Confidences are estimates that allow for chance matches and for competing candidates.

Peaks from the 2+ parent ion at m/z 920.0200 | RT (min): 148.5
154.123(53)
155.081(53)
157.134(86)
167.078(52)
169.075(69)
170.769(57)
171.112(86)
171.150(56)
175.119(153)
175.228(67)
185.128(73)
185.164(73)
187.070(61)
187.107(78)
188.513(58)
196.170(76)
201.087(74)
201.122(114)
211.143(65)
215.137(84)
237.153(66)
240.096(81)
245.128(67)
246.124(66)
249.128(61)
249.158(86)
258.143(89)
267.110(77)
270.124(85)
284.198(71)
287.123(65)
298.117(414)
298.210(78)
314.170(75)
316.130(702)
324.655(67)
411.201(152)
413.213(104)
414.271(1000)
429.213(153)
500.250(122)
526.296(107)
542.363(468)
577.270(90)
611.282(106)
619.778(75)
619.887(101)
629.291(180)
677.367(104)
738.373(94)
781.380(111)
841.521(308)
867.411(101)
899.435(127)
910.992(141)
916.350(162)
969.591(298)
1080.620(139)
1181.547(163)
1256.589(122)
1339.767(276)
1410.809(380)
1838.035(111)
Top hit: [Acetyl]-SWLAELQQWLKPGLK - 90%
PTMs: acetylation on the N-terminus; Precursor error: +8.9 ppm; Matched intensity: 59%; Bond coverage: 8 of 14; Protein: Monocyte differentiation antigen CD14 (CD14, P08571); Taxon: Homo sapiens
Fragment matches:
- PG internal, 155.08
- LA-CO internal, 157.13
- GL internal, 171.11
- LA internal, 185.13
- AE internal, 201.09
- b2-H2O, 298.12
- LAE internal, 314.17
- b2, 316.13
- b3-H2O, 411.20
- y4, 414.27
- b3, 429.21
- b4, 500.25
- y5, 542.36
- b5-H2O, 611.28
- b5, 629.29
- y7, 841.52
- parent-H2O++, 910.99
- y8, 969.59
- y9-NH3, 1080.62
- y11, 1339.77
- y12, 1410.81

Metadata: Sampled organism(s): Homo sapiens. Recorded for this sample: material: monocyte culture supernatant (secretome); method: SDS-PAGE in-gel digest, nanoLC-MS/MS Q Exactive HCD, label-free. Protein digestion was performed with trypsin. Precursors were fragmented using HCD.